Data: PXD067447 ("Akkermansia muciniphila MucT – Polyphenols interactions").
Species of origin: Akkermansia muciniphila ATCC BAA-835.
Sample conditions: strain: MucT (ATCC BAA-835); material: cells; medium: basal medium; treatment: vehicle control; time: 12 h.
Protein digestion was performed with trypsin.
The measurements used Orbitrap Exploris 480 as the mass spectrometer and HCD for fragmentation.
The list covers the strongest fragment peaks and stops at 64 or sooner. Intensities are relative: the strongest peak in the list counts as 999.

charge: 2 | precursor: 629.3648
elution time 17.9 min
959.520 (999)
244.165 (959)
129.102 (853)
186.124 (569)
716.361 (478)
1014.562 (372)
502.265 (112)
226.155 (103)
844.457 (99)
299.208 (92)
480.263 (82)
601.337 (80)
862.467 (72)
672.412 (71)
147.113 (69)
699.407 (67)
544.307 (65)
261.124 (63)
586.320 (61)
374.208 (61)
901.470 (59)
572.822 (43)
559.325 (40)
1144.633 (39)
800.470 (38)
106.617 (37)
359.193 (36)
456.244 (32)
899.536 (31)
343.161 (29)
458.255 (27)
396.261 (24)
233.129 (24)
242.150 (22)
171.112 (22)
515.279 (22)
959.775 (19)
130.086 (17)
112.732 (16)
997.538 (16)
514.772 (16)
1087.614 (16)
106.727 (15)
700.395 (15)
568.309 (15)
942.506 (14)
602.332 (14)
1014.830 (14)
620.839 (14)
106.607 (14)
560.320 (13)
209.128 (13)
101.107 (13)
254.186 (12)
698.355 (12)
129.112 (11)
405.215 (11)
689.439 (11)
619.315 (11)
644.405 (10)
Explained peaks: y1 +K at 147.113, y2 +P at 244.165, y3 +D at 359.193, y5 +QV at 586.320, y6 +I at 699.407, y7 +Y at 862.467, y8 +P at 959.520, y8(2+) at 480.263, y9 +K at 1087.614, y9(2+) at 544.307, y10 +G at 1144.633, y10(2+) at 572.822, b2 +IG at 171.112, b3 +K at 299.208, b4 +P at 396.261, b5 +Y at 559.325, b6 +I at 672.412, b7 +Q at 800.470, b8 +V at 899.536, b9 +D at 1014.562, y1-H2O at 129.102, y1-NH3 at 130.086, y2-H2O at 226.155, y5-H2O at 568.309, y7-H2O at 844.457, b9-NH3 at 997.538, int. GK at 186.124, int. PY-CO at 233.129, int. IQ at 242.150, int. PY at 261.124, int. QVD at 343.161, int. PYI at 374.208, int. YIQ at 405.215, int. IQVD at 456.244, int. PYIQ at 502.265, int. PYIQV at 601.337, int. PYIQVD at 716.361, imm K at 101.107
Ranking:
* IGKPYIQVDPK [secure]
Mods: none; Formula: C59H96N14O16; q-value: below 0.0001; Protein match: Succinate CoA transferase (Amuc_0206, B2UMA1); Order taken from the database: none